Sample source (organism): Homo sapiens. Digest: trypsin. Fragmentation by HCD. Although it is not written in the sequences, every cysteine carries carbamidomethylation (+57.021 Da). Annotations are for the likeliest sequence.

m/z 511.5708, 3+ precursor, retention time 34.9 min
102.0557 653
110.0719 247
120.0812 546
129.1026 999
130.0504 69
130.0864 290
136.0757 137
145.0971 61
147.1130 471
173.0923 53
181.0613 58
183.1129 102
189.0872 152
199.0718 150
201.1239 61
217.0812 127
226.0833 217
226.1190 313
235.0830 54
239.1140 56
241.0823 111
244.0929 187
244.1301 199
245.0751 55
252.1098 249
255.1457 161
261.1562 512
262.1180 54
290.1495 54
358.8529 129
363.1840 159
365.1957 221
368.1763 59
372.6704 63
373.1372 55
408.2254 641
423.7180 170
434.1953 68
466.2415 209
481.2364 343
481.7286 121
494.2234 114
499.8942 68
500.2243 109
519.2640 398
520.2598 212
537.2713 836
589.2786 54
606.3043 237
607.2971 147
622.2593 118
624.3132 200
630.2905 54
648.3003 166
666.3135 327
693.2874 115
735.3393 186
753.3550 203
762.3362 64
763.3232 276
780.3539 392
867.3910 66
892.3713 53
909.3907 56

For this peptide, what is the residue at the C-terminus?
Lysine, i.e. K.

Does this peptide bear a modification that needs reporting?
No.

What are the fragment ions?
147.11 y1+, 261.16 y2+, 408.23 y3+, 666.31 y5+, 780.35 y6+, 909.39 y7+, 365.20 b3+, 466.24 b4+, 537.27 b5+, 624.31 b6+, 753.36 b7+, 867.39 b8+, 434.20 b8++, 129.10 y1-H2O+, 130.09 y1-NH3+, 244.13 y2-NH3+, 648.30 y5-H2O+, 762.34 y6-H2O+, 763.32 y6-NH3+, 892.37 y7-NH3+, 519.26 b5-H2O+, 520.26 b5-NH3+, 606.30 b6-H2O+, 735.34 b7-H2O+, 368.18 b7-H2O++, 145.10 int TA-CO, 173.09 int TA, 189.09 int SE-CO, 199.07 int SE-H2O, 217.08 int SE, 226.08 int EN-H2O, 239.11 int HT, 244.09 int EN, 252.11 int NH, 262.12 int FN, 373.14 int ENE, 102.06 imm. E, 110.07 imm. H, 120.08 imm. F

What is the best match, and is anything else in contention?
#1 INHTASENEEFNK (firm)

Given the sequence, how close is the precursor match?
Error in ppm: +0.2 (calculated m/z 511.5707).

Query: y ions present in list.
y1, y2, y3, y5, y6 and y7.

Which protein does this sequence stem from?
Sentrin-specific protease 6 (SENP6, Q9GZR1), residues 864 to 876.

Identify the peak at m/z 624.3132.
The ion b6+ gives the peak at m/z 624.3132; it corresponds to the first 6 residues (INHTAS), charge 1+.